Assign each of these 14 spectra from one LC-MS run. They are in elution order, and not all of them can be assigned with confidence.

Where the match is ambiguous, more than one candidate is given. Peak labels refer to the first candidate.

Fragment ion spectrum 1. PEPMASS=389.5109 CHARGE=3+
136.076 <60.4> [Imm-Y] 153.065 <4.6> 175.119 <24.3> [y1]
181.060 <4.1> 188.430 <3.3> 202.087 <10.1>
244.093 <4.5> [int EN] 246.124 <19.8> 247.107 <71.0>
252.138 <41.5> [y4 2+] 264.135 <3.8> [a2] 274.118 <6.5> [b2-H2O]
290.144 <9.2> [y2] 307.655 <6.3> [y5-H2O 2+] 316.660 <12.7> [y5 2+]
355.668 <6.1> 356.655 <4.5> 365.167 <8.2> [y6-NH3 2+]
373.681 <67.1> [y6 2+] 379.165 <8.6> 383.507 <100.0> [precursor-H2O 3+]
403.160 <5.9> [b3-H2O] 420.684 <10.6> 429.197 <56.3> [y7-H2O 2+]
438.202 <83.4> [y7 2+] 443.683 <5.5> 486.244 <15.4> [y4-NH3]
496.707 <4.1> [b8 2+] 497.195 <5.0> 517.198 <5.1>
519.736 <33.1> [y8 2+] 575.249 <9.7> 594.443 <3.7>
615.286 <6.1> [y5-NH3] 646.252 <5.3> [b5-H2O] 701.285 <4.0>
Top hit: QYENEGRDR, 99%
Monoisotopic mass: 1165.5112 Da | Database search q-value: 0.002

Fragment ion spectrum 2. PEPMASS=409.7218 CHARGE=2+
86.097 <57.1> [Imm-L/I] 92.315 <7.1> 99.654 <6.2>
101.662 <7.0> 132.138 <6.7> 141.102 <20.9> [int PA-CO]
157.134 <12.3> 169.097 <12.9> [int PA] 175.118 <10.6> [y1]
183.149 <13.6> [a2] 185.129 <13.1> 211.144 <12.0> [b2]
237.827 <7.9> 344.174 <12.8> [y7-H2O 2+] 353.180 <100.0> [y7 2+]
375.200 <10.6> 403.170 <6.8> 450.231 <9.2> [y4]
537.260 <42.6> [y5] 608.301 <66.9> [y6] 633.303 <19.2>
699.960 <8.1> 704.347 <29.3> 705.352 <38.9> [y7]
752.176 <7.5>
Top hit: LPASSTSR, 90%
Monoisotopic mass: 817.4294 Da | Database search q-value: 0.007

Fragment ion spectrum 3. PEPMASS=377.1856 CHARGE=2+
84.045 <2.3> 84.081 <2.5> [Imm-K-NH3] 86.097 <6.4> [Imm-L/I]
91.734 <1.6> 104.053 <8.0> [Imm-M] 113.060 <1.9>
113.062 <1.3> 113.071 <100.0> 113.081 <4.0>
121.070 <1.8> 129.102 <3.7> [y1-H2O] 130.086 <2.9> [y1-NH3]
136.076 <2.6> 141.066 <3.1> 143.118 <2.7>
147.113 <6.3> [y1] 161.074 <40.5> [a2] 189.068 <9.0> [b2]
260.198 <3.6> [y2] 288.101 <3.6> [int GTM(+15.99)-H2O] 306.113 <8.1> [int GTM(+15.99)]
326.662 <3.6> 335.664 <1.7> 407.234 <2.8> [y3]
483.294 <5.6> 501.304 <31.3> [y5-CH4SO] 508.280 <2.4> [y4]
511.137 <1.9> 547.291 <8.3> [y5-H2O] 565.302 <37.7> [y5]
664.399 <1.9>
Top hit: GMGTM(+15.99)LK, 90%
Monoisotopic mass: 752.3561 Da | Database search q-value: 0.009

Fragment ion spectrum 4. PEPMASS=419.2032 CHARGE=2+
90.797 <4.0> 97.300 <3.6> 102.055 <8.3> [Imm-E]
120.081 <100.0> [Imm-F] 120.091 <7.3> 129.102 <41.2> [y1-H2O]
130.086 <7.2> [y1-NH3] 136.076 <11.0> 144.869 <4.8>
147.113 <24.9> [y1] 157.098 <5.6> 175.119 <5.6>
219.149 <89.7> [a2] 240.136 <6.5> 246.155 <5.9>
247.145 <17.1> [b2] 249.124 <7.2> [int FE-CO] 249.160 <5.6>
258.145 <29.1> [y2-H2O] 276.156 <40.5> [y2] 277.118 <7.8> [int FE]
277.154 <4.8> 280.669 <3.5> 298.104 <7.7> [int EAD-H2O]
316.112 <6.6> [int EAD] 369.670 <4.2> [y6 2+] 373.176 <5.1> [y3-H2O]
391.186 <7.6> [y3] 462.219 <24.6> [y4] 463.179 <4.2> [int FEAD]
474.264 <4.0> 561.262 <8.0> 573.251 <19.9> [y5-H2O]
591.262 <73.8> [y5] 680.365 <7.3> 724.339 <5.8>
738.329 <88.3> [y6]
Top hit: VFEADEK, 98%
Monoisotopic mass: 836.3916 Da | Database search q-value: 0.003

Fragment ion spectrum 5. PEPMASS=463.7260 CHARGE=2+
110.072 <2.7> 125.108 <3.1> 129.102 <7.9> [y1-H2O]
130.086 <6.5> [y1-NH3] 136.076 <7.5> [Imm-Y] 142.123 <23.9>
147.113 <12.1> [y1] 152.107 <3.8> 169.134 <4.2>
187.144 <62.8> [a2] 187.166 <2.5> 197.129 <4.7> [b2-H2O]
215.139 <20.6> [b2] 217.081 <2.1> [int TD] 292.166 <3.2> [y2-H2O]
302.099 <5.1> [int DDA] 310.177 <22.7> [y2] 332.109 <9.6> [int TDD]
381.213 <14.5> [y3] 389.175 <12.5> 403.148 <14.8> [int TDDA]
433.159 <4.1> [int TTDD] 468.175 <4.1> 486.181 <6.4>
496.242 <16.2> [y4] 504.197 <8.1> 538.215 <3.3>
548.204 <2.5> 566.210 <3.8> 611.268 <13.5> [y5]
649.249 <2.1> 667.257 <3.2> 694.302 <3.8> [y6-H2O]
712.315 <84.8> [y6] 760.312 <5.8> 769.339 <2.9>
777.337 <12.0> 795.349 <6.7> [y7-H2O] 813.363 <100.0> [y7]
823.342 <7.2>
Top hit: ITTDDAYK, 99%
Monoisotopic mass: 925.4393 Da | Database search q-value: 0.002

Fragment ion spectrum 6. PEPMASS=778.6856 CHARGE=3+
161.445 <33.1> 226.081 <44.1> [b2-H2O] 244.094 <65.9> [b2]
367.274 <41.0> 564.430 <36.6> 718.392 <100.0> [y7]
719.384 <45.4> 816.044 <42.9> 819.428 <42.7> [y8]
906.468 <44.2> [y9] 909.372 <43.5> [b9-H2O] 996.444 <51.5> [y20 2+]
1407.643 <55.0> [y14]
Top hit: ENVDSSSHAPTESSSTGTASVQR, 90%
Monoisotopic mass: 2333.0367 Da | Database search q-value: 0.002

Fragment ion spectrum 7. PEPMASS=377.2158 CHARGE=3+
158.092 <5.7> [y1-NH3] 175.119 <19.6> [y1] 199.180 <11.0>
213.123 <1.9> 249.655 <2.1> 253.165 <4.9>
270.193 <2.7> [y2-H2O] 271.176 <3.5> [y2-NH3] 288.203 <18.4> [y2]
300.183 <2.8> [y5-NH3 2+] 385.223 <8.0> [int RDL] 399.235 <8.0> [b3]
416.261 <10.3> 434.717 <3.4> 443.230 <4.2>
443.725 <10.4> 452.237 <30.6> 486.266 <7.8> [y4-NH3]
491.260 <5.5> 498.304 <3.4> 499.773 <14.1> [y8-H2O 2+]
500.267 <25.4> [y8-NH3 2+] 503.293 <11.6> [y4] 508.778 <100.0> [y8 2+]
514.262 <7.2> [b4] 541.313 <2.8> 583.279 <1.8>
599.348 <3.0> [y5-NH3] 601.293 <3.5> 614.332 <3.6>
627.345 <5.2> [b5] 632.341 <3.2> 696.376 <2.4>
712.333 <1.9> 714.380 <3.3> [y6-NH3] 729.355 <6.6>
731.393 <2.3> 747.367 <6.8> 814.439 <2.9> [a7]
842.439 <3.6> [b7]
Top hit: LERDLQSLR, 90%
Monoisotopic mass: 1128.6251 Da | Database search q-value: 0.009

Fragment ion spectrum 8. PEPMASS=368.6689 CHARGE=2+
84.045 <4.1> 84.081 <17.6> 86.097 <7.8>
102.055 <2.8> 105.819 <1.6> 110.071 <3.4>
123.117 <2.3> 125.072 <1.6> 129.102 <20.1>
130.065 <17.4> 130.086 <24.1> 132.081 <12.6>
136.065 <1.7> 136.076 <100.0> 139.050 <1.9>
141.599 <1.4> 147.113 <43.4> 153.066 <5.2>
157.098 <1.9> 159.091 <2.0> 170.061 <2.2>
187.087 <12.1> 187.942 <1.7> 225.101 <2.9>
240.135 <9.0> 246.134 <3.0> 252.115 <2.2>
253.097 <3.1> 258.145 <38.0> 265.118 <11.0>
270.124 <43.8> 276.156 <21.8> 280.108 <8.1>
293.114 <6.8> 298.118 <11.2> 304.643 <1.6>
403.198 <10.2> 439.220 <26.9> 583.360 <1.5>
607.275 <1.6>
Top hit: unknown

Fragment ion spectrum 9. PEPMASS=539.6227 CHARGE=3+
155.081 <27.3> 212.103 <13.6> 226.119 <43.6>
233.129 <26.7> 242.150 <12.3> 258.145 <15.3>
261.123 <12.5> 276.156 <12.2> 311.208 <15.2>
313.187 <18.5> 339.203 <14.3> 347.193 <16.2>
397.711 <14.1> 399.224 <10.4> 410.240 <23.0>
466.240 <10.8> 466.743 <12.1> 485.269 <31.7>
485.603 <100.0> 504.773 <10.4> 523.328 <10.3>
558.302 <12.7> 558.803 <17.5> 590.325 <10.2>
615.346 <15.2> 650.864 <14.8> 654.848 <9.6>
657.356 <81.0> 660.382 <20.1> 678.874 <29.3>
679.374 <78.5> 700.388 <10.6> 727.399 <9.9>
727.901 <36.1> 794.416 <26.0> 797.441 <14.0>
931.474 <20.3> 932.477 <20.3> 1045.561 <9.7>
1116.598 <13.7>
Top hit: no reliable match

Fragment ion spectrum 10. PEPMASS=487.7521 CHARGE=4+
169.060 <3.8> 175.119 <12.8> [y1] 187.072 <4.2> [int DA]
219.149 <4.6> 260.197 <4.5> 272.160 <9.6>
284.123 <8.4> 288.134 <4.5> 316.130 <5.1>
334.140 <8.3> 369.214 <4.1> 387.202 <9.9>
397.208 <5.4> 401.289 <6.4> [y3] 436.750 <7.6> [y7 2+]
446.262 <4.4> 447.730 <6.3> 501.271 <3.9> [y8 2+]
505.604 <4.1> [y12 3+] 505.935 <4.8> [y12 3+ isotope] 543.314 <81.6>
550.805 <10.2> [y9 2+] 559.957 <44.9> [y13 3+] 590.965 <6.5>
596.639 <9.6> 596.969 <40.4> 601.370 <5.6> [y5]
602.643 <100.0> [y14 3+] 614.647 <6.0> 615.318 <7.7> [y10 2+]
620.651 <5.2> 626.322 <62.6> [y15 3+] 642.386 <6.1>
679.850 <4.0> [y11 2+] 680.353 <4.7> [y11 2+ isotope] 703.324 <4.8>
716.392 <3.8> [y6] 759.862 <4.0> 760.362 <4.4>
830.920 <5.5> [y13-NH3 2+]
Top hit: AAQYREEVERDAELIR, 99%
Monoisotopic mass: 1946.9810 Da | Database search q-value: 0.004

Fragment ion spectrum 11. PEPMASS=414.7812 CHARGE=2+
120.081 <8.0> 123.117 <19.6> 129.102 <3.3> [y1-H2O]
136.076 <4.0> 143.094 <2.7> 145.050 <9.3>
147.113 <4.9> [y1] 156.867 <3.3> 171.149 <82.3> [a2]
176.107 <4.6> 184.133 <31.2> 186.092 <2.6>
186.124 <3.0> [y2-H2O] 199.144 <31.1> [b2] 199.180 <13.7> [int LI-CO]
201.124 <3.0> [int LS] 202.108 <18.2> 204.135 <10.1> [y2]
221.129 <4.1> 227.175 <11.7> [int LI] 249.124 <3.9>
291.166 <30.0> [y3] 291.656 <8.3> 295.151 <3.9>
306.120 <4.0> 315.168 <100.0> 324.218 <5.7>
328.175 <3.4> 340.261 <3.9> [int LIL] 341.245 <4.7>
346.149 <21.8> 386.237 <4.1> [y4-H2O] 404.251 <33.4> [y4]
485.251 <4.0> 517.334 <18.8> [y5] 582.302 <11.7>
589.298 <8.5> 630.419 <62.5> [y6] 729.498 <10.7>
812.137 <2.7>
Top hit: VVLILSGK, 99%
Monoisotopic mass: 827.5480 Da | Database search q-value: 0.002

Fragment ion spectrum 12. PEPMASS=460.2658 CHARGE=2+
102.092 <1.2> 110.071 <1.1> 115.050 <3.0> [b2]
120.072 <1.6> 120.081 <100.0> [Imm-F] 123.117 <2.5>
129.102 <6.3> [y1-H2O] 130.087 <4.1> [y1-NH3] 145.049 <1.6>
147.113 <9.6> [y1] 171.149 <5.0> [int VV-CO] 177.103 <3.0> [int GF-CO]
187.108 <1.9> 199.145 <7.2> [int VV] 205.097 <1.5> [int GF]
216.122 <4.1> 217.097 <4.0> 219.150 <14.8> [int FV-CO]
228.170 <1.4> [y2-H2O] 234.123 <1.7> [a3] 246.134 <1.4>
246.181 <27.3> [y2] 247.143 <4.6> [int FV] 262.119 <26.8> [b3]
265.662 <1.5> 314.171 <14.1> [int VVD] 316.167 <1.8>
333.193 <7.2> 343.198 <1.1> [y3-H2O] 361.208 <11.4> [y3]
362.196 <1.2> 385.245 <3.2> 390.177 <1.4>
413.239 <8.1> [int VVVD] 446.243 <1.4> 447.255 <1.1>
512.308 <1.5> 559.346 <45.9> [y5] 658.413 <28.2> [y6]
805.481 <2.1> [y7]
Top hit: GGFVVVDVK, 95%
Monoisotopic mass: 918.5175 Da | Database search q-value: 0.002

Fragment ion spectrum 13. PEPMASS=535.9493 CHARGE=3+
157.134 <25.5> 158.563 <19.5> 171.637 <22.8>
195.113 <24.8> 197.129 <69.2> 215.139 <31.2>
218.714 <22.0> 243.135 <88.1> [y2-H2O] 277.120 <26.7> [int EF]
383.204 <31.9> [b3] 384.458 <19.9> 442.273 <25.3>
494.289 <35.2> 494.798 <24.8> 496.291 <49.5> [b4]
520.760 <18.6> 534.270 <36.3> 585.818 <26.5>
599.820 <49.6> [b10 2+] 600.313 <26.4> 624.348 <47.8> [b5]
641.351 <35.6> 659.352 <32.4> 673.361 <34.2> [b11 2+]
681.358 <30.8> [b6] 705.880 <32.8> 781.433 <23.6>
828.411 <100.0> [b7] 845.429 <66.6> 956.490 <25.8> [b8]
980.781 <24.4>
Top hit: RPELQGM(+15.99)KLEFEI, 95%
Monoisotopic mass: 1604.8232 Da | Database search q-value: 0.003

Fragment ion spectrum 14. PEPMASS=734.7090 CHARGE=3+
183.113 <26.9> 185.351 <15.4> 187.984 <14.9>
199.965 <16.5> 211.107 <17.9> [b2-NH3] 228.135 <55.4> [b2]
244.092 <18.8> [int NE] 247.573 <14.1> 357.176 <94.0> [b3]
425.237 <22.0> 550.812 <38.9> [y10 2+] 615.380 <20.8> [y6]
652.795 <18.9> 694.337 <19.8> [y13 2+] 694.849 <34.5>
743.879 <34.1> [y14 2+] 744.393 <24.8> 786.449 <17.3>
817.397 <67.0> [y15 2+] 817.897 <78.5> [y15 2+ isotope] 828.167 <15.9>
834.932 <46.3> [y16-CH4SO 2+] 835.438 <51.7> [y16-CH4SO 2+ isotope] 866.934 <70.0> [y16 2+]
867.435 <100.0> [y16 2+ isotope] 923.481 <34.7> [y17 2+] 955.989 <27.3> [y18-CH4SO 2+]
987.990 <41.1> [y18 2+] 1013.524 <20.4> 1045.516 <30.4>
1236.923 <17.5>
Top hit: LNEIVM(+15.99)VGDDVRDDVQGALK, 90%
Monoisotopic mass: 2201.0998 Da | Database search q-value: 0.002

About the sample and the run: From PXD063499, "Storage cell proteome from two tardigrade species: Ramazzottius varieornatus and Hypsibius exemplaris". The study's record names Ramazzottius varieornatus and Hypsibius exemplaris. Sample conditions: material: storage cells; treatment: starved 48 h. Digestion was done with trypsin. For these measurements the instrument was Orbitrap Exploris 480 and fragmentation was done by HCD.